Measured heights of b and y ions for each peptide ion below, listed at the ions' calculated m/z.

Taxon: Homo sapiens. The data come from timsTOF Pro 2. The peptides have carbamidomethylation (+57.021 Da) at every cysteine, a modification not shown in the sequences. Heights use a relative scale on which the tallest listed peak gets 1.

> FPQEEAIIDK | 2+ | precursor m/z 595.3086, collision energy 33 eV
1043.5044,0.509 = b9
945.4888,1.000 = y8
928.4775,0.236 = b8
817.4302,0.673 = y7
815.3934,0.739 = b7
702.3093,0.461 = b6
559.3450,0.988 = y5

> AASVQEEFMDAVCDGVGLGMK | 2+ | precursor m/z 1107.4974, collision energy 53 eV
1499.6691,0.782 = y14
1352.6007,0.563 = y13
1221.5602,0.791 = y12
1179.4987,0.309 = b11
1108.4615,0.573 = b10
1106.5333,0.836 = y11
1035.4962,0.727 = y10
936.4277,0.736 = y9
862.3941,0.100 = b8
661.3702,0.882 = y7
586.2831,0.664 = b6
505.2803,0.573 = y5
457.2405,1.000 = b5
278.1533,0.627 = y2

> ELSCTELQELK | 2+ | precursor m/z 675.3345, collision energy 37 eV
1220.6191,0.303 = y10
1107.5350,0.365 = y9
1020.5031,0.486 = y8
860.4724,0.380 = y7
759.4247,1.000 = y6
630.3821,0.457 = y5
591.2443,0.212 = b5
517.2980,0.558 = y4
389.2395,0.673 = y3
243.1339,0.298 = b2

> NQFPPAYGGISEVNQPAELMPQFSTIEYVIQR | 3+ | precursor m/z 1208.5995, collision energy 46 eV
1480.7794,0.296 = y12
1474.6962,0.391 = b14
1360.6532,0.123 = b13
1255.6681,0.670 = y10
1132.5422,0.570 = b11
1045.5101,0.402 = b10
1021.5677,0.709 = y8
1011.5219,1.000 = y17²⁺
875.4046,0.330 = b8
818.3832,0.246 = b7
807.4359,0.615 = y6
806.4136,0.805 = y13²⁺
740.8934,0.788 = y12²⁺
487.2299,0.162 = b4
416.2616,0.654 = y3
390.1772,0.687 = b3
243.1088,0.620 = b2